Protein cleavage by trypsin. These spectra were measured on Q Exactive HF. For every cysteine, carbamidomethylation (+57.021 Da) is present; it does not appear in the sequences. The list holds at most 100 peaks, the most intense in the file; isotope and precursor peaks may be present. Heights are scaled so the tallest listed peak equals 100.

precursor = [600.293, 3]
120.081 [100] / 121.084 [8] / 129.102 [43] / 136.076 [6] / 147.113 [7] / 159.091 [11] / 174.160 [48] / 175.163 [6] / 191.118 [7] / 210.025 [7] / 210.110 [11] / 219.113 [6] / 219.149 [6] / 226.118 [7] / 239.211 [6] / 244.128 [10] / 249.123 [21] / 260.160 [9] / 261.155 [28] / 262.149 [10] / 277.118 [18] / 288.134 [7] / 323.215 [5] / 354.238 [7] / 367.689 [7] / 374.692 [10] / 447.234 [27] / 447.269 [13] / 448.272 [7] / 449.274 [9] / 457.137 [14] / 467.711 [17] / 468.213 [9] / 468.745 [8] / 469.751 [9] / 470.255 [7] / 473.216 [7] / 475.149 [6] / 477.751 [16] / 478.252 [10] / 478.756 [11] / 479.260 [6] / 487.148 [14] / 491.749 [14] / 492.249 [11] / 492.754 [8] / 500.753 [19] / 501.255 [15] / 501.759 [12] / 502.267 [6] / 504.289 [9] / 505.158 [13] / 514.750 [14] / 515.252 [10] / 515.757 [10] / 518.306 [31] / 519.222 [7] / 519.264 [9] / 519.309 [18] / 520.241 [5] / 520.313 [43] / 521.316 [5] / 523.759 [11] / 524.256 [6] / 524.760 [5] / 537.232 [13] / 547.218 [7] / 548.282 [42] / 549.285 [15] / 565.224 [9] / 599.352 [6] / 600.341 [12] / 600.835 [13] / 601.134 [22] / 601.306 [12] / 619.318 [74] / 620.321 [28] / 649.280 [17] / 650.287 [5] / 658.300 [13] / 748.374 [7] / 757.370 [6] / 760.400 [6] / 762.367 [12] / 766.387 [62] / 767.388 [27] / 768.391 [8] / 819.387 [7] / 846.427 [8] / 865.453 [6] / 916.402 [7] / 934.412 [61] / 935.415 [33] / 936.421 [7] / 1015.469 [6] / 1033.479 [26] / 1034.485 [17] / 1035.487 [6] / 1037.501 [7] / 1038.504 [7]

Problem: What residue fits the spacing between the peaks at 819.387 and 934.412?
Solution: The gap comes to 115.025. The residue that fits is aspartate (D), residue mass 115.027.

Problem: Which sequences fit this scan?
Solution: FEDKEIGDVFATWNK (very strong)

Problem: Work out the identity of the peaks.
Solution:
120.081 → imm. F
619.318 → y5
766.387 → y6
934.412 → b8
129.102 → y1-H2O
548.282 → y4
935.415 → b8 isotope
620.321 → y5 isotope
261.155 → y2
767.388 → y6 isotope
447.234 → y3
1033.479 → b9
249.123 → a2
277.118 → b2
1034.485 → b9 isotope
467.711 → b8++
649.280 → b5
549.285 → y4 isotope
762.367 → b6
159.091 → imm. W
374.692 → y6-H2O++
244.128 → y2-NH3
468.213 → b8++ isotope
121.084 → imm. F isotope
768.391 → y6 2nd isotope
916.402 → b8-H2O
936.421 → b8 2nd isotope
191.118 → int FA-CO
1037.501 → y9
1038.504 → y9 isotope
147.113 → y1
473.216 → int ATWN
748.374 → y6-H2O
288.134 → int TW
819.387 → b7
1015.469 → b9-H2O
219.113 → int FA
865.453 → y7
1035.487 → b9 2nd isotope
650.287 → b5 isotope
520.241 → b4